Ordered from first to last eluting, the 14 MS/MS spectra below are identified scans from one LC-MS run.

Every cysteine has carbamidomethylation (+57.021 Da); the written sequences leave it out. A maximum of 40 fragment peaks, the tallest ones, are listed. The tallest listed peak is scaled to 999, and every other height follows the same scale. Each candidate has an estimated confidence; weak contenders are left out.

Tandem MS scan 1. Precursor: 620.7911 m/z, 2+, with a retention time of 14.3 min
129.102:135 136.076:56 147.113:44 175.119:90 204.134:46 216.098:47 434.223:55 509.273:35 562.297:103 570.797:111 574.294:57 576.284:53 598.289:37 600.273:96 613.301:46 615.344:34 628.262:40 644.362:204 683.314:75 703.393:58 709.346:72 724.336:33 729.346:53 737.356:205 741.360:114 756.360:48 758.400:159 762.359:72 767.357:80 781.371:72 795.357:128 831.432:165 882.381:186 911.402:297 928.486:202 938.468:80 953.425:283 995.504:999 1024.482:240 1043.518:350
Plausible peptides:
* SSIADEEFSQK - probable, 90%
Mods: none
Error: +4.6 ppm
Matched intensity: 14%
Cleavages seen: 5 of 10
Marked peaks:
129.10,y1-H2O
147.11,y1
509.27,y4
767.36,y6
882.38,y7
953.43,y8

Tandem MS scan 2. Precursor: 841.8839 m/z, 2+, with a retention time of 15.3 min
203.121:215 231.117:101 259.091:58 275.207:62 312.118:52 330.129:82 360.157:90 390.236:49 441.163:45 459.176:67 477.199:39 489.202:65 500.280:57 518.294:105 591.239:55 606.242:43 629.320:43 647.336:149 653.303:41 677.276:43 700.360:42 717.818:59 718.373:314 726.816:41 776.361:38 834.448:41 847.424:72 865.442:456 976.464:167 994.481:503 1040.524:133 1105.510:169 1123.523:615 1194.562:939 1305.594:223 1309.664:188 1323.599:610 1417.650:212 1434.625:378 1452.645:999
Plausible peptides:
* MVEEAEEFAEQDKK - confident, 99%
Mods: none
Error: +1.6 ppm
Matched intensity: 89%
Cleavages seen: 12 of 13
Marked peaks:
203.12,a2
231.12,b2
259.09,internal EE
275.21,y2
312.12,internal EEA-H2O
330.13,internal EEA
360.16,b3
390.24,y3
477.20,internal AEEF
489.20,b4
500.28,y4-H2O
518.29,y4
629.32,y5-H2O
647.34,y5
653.30,y11-H2O 2+
700.36,y6-H2O
717.82,y12-H2O 2+
718.37,y6
776.36,y13 2+
847.42,y7-H2O
865.44,y7
976.46,y8-H2O
994.48,y8
1105.51,y9-H2O
1123.52,y9
1194.56,y10
1305.59,y11-H2O
1323.60,y11
1434.63,y12-H2O
1452.65,y12

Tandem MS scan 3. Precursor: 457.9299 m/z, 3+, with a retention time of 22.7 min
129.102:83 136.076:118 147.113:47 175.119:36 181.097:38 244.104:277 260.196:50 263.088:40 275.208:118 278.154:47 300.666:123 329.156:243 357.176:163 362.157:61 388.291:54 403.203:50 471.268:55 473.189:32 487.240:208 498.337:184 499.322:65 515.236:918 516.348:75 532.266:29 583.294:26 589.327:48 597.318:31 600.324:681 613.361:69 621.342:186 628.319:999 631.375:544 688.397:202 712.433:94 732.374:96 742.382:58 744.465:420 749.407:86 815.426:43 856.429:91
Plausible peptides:
* GRDWIIDQIKK - confident, 99%
Mods: none
Error: +0.6 ppm
Matched intensity: 73%
Cleavages seen: 8 of 10
Marked peaks:
129.10,y1-H2O
147.11,y1
275.21,y2
329.16,b3
357.18,internal IDQ
388.29,y3
487.24,a4
498.34,y4-H2O
499.32,y4-NH3
515.24,b4
516.35,y4
600.32,a5
613.36,y5-H2O
628.32,b5
631.38,y5
744.47,y6
856.43,b7

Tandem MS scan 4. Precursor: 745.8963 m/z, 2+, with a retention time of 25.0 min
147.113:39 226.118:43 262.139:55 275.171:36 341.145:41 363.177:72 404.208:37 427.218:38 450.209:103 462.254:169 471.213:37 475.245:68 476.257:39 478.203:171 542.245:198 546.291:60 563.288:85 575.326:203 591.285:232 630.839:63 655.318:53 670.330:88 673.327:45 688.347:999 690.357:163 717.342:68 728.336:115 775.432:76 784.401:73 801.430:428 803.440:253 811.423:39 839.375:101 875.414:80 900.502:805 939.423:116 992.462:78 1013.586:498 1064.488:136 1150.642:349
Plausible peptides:
* DPQHIVLPESLDK - confident, 99%
Mods: none
Error: +0.3 ppm
Matched intensity: 79%
Cleavages seen: 9 of 12
Marked peaks:
147.11,y1
226.12,internal PQ
262.14,y2
341.15,b3
363.18,internal PQH
427.22,internal LPES
450.21,a4
462.25,y4
476.26,internal PQHI
478.20,b4
542.25,internal PESLD
575.33,internal PQHIV
591.29,b5
673.33,b6-NH3
688.35,y6
690.36,b6
784.40,y7-NH3
801.43,y7
803.44,b7
900.50,b8
1013.59,y9
1150.64,y10

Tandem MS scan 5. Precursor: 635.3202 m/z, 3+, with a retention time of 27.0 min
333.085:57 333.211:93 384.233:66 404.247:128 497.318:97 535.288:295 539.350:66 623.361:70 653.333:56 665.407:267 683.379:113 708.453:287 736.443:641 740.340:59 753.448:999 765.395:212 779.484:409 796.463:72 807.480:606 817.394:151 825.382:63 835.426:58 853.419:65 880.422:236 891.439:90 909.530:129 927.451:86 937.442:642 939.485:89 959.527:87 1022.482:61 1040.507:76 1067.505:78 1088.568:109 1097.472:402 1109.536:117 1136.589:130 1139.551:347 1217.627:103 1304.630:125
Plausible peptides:
* LNRLPAAACGDMVMASVK - confident, 99%
Mods: only the fixed ones
Error: -4.7 ppm
Matched intensity: 61%
Cleavages seen: 11 of 17
Marked peaks:
333.09,internal CGD
333.21,y3
384.23,b3
404.25,y4
497.32,b4
535.29,y5
665.41,b6
708.45,a7
736.44,b7
765.40,y7
779.48,a8
807.48,b8
880.42,y8
937.44,y9
1097.47,y10
1139.55,b11

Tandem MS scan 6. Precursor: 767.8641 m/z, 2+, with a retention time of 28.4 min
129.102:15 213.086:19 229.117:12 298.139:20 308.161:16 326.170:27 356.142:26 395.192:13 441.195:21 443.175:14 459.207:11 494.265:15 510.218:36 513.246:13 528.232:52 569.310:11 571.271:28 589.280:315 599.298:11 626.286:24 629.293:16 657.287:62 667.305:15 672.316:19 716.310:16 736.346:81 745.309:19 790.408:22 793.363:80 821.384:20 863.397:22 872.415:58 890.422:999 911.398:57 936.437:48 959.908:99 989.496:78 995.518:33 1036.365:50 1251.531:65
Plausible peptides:
* ETLDSVPGFPEESK - probable, 90%
Mods: none
Error: -4.1 ppm
Matched intensity: 74%
Cleavages seen: 6 of 13
Marked peaks:
129.10,y1-H2O
213.09,b2-H2O
229.12,internal LD
326.17,b3-H2O
356.14,internal PEE
441.20,b4-H2O
443.18,internal PEES
459.21,b4
528.23,b5-H2O
571.27,y5-H2O
589.28,y5
657.29,internal PGFPEE
736.35,y6
793.36,y7
872.42,y8-H2O
890.42,y8
989.50,y9

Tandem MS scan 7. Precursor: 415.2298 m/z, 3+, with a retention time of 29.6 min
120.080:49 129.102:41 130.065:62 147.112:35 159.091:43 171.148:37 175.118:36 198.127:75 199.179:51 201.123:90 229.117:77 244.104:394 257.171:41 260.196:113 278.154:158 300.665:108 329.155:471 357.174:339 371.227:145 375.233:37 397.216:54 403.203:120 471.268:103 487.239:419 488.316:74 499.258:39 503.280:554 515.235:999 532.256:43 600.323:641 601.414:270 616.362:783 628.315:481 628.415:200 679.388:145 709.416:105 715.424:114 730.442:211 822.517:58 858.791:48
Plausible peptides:
* GRDWIIDQIK - confident, 99%
Mods: none
Error: -3.6 ppm
Matched intensity: 67%
Cleavages seen: 6 of 9
Marked peaks:
129.10,y1-H2O
147.11,y1
159.09,immonium W
201.12,internal ID-CO
229.12,internal ID
260.20,y2
329.16,b3
357.17,internal IDQ
371.23,y3-NH3
487.24,a4
503.28,y4
515.24,b4
600.32,a5
616.36,y5
628.32,b5

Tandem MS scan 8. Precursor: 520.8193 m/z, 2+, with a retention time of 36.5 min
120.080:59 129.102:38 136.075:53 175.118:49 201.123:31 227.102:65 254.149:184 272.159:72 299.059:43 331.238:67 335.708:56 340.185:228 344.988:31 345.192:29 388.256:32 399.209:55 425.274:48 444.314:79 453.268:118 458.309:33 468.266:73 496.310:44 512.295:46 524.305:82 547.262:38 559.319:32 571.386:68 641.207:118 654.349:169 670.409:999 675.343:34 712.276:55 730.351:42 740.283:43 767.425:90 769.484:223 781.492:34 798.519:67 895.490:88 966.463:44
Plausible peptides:
* ASLVPELLAK - probable, 90%
Mods: none
Error: -3.6 ppm
Matched intensity: 58%
Cleavages seen: 3 of 9
Marked peaks:
129.10,y1-H2O
201.12,y2-NH3
227.10,internal PE
254.15,b3-H2O
272.16,b3
335.71,y6 2+
340.19,internal PEL
444.31,y4
453.27,internal PELL
524.31,internal PELLA
670.41,y6
769.48,y7

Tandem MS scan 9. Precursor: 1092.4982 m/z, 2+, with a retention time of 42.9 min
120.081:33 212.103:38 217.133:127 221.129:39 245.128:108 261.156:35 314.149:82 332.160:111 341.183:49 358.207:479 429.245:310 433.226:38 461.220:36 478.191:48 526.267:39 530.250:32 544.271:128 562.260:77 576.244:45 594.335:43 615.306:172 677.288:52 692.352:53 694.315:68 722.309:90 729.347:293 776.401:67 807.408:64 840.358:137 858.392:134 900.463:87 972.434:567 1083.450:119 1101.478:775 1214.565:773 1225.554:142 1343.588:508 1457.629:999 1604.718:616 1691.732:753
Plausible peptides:
* FTPFSFNELENENADAPNK - confident, 99%
Mods: none
Error: +0.5 ppm
Matched intensity: 90%
Cleavages seen: 14 of 18
Marked peaks:
120.08,immonium F
212.10,internal PN
217.13,internal PF-CO
221.13,a2
245.13,internal PF
261.16,y2
314.15,internal PFS-H2O
332.16,internal PFS
341.18,y3-NH3
358.21,y3
429.25,y4
478.19,internal SFNE
526.27,y5-H2O
544.27,y5
562.26,b5-H2O
615.31,y6
722.31,internal PFSFNE
729.35,y7
858.39,y8
972.43,y9
1083.45,y10-H2O
1101.48,y10
1214.57,y11
1343.59,y12
1457.63,y13
1604.72,y14
1691.73,y15

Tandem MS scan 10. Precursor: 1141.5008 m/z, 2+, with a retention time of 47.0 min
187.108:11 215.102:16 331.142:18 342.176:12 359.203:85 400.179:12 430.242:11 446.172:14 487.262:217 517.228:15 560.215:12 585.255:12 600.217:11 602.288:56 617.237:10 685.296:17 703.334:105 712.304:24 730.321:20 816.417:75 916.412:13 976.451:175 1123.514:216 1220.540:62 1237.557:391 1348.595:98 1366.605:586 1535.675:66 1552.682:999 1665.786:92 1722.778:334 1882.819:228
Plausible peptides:
* DVGQCGLWENFCLTDGAPSR - confident, 99%
Mods: only the fixed ones
Error: -0.9 ppm
Matched intensity: 99%
Cleavages seen: 15 of 19
Marked peaks:
187.11,a2
215.10,b2
331.14,internal CGL
342.18,y3-NH3
359.20,y3
400.18,b4
430.24,y4
487.26,y5
560.22,b5
585.26,y6-NH3
600.22,b6-NH3
602.29,y6
617.24,b6
703.33,y7
712.30,b7-H2O
730.32,b7
816.42,y8
916.41,b8
976.45,y9
1123.51,y10
1220.54,y11-NH3
1237.56,y11
1348.60,y12-H2O
1366.61,y12
1535.68,y13-NH3
1552.68,y13
1665.79,y14
1722.78,y15
1882.82,y16

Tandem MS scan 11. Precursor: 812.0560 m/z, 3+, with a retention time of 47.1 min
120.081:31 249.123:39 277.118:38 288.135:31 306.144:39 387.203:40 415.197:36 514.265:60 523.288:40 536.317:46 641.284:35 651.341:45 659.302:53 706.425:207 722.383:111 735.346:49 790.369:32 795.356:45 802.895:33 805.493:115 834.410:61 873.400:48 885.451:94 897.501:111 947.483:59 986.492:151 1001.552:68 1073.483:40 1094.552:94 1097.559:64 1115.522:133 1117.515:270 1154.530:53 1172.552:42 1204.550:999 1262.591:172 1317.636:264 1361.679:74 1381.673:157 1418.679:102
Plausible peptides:
* TVNADGTPGPYVFETYAQTFQK - probable, 90%
Mods: none
Error: -1.1 ppm
Matched intensity: 36%
Cleavages seen: 10 of 21
Marked peaks:
120.08,immonium F
415.20,internal PGPY
514.27,internal PGPYV
523.29,y4
641.28,b7-H2O
651.34,y5
659.30,b7
722.38,y6
795.36,b9-H2O
802.90,y13-NH3 2+
885.45,y7
986.49,y8
1073.48,b11
1115.52,y9
1117.52,y20 2+
1154.53,b12-H2O
1172.55,b12
1262.59,y10
1361.68,y11

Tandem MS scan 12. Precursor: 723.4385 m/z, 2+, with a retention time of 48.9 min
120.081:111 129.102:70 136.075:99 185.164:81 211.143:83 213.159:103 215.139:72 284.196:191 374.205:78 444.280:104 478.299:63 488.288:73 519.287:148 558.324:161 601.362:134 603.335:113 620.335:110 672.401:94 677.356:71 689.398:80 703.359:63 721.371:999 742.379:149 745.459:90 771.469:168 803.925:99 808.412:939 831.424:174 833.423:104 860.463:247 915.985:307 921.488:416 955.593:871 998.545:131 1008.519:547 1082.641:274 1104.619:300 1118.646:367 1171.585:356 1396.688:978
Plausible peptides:
* TLIYPLGSTIVLR - probable, 90%
Mods: none
Error: -2.0 ppm
Matched intensity: 16%
Cleavages seen: 4 of 12
Marked peaks:
136.08,immonium Y
215.14,b2
478.30,y9 2+
745.46,y7
955.59,y9
1118.65,y10

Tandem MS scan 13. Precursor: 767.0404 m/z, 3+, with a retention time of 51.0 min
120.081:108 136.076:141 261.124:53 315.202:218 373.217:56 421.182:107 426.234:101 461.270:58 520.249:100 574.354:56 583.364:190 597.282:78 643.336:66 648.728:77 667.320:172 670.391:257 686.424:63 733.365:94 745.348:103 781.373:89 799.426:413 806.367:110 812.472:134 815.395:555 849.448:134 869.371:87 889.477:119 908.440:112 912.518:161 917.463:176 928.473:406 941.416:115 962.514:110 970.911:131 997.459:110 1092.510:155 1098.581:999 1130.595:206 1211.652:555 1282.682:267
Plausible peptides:
* SAYSEGGAM(+15.99)FALGLIFANHGNR - probable, 90%
Mods: oxidation on M9
Error: +6.2 ppm
Matched intensity: 44%
Cleavages seen: 6 of 21
Marked peaks:
120.08,immonium F
136.08,immonium Y
597.28,y5
815.40,y7
928.47,y8
997.46,b20-NH3 2+
1098.58,y10
1211.65,y11
1282.68,y12

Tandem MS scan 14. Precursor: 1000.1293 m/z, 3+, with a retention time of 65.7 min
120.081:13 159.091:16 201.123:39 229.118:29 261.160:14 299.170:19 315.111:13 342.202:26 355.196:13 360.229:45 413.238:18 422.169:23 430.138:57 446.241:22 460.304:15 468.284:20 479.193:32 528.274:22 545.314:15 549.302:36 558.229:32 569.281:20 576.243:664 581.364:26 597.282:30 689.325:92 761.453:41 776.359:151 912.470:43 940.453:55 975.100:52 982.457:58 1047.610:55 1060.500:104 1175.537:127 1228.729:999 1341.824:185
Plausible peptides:
* DIIADSIETVMSAQWYDGNISLPGCDK - probable, 90%
Mods: only the fixed ones
Error: -2.5 ppm
Matched intensity: 48%
Cleavages seen: 11 of 26
Marked peaks:
159.09,immonium W
201.12,a2
229.12,b2
315.11,internal PGC
342.20,b3
355.20,internal SLPG
413.24,b4
422.17,y3
430.14,internal PGCD
479.19,y4
528.27,b5
558.23,y5-H2O
576.24,y5
597.28,b6-H2O
689.33,y6
776.36,y7
940.45,b9-H2O
1060.50,y10
1175.54,y11

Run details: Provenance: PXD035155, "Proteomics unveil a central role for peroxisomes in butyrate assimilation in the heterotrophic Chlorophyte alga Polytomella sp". The sample material stems from Polytomella sp. SAG 198.80. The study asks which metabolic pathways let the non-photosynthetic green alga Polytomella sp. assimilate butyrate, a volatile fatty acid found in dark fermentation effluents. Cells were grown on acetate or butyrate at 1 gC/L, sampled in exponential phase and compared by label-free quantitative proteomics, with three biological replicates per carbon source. Sample conditions: strain: SAG 198.80; material: cells; medium: HBP medium with butyrate (1 gC/L); time: exponential growth phase. The digestion used trypsin. The mass spectrometer used for acquisition was Q Exactive HF.